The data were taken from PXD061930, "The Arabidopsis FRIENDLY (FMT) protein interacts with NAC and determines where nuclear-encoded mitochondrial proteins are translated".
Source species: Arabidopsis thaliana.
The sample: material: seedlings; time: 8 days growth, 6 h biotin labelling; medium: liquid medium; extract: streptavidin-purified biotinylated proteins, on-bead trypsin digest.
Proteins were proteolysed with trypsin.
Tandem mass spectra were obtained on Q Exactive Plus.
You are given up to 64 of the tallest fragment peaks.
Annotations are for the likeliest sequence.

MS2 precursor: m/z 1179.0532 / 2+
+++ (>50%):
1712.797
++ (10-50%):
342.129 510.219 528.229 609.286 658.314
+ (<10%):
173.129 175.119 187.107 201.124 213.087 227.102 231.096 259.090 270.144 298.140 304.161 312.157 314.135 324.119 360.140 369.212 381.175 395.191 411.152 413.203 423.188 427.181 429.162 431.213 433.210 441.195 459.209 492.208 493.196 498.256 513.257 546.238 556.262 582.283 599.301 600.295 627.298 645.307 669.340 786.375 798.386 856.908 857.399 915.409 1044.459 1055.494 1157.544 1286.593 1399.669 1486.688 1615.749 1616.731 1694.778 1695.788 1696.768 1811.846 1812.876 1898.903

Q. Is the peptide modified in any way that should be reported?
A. No modifications to list.

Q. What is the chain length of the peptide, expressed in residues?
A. Its length is 20 residues.

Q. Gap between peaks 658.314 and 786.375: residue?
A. Difference 128.061, in line with glutamine (Q) (residue mass 128.059).

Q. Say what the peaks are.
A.
mz,ion
175.119,y(1)
304.161,y(2)
433.210,y(3)
658.314,y(5)
786.375,y(6)
915.409,y(7)
1044.459,y(8)
1157.544,y(9)
1286.593,y(10)
1399.669,y(11)
1486.688,y(12)
1615.749,y(13)
1712.797,y(14)
856.908,y(14)(2+)
1811.846,y(15)
1898.903,y(16)
259.090,b(2)
360.140,b(3)
459.209,b(4)
546.238,b(5)
645.307,b(6)
1694.778,y(14)-H2O
1695.788,y(14)-NH3
342.129,b(3)-H2O
441.195,b(4)-H2O
528.229,b(5)-H2O
627.298,b(6)-H2O
231.096,a(2)
431.213,a(4)
173.129,internal TV-CO
187.107,internal VS
201.124,internal TV
227.102,internal PE
314.135,internal PES
413.203,internal SVPE
556.262,internal PESIE

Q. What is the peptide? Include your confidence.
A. EETVSVPESIELEEQPQEER
Est. probability: 99%

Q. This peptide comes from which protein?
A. Similarity to heat shock protein (Q9FND5), residues 910 to 929; the same sequence is also encoded elsewhere (other genes: 5).

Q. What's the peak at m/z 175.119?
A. The ion at m/z 175.119 is y(1), corresponding to the last residue (R), charge 1+.

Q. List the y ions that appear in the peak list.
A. y1, y2, y3, y5, y6, y7, y8, y9, y10, y11, y12, y13, y14, y15 and y16.

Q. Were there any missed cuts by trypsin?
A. Zero missed sites.